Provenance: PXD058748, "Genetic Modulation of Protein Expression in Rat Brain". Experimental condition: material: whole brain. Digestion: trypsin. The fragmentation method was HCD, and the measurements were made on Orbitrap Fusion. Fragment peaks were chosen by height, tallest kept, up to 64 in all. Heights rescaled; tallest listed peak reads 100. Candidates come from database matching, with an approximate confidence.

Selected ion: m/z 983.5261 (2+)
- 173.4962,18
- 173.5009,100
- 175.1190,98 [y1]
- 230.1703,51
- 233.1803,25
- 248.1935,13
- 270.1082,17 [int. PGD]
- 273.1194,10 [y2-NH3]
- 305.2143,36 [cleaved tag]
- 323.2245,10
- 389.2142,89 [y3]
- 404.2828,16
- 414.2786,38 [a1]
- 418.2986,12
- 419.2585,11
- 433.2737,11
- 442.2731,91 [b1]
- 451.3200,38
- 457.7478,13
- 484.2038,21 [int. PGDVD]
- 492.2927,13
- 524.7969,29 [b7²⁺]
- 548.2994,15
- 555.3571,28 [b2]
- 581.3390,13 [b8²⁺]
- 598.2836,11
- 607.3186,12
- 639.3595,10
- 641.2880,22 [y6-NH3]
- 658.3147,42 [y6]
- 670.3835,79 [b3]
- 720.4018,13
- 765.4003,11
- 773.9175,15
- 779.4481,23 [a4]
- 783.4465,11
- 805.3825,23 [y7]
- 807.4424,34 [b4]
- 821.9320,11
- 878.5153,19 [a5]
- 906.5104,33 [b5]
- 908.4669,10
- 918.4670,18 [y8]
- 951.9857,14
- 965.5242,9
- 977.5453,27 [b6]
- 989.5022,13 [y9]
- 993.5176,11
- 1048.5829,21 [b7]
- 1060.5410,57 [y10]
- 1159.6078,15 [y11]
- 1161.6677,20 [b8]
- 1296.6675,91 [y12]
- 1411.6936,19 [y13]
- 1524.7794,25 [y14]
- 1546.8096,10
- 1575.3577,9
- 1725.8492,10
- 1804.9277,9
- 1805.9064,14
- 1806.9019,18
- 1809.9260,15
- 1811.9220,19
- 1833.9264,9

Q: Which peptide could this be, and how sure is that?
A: [TMTpro]-HLDHVAALFPGDVDR
Posterior probability: 0.99

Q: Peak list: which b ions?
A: b1, b2, b3, b4, b5, b6, b7 and b8.

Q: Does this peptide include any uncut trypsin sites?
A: No.

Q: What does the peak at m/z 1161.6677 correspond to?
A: That peak, m/z 1161.6677, is b8: the first 8 residues (HLDHVAAL), charge 1+.

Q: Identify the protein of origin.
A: Glycogen phosphorylase, brain form (Pygb, P53534), residues 411 to 425.